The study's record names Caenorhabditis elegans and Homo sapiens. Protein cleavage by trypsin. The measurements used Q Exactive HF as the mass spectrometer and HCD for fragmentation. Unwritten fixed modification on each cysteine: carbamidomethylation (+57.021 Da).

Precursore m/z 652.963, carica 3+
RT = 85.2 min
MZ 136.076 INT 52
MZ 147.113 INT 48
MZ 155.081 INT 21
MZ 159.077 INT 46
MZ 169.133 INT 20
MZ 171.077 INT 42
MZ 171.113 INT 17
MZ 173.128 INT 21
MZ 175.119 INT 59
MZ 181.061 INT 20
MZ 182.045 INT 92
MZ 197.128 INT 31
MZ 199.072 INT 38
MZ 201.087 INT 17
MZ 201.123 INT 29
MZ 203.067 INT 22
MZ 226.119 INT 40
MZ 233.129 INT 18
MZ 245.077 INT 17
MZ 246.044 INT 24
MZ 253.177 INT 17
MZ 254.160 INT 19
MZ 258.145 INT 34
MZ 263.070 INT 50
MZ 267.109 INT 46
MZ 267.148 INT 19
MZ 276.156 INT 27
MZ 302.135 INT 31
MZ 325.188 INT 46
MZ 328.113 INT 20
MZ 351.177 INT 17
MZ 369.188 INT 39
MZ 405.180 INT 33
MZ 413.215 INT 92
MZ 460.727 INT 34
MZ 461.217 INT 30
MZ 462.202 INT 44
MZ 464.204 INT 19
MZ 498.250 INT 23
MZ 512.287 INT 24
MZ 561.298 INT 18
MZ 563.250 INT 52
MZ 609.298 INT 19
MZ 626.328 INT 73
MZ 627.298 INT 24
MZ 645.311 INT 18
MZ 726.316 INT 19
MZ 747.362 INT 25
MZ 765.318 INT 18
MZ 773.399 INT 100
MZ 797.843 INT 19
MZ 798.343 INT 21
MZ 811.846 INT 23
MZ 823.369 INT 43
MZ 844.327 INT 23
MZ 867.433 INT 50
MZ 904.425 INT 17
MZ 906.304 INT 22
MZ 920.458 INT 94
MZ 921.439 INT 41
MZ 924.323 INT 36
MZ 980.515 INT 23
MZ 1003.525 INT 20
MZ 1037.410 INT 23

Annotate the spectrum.
y1	147.113
y2	276.156
y3	413.215
y4	512.287
y5	626.328
y6	773.399
y7	920.458
y7 2+	460.727
y15 2+	921.439
b2	263.070
b8	924.323
b9	1037.410
y2-H2O	258.145
y5-NH3	609.298
b2-CH4SO	199.072
b3-CH4SO	328.113
b8-H2O	906.304
internal NVH	351.177
internal FNVH	498.250

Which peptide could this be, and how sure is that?
DM[Oxidation]ESDKDSLFFNVHEK
Confidence: 99%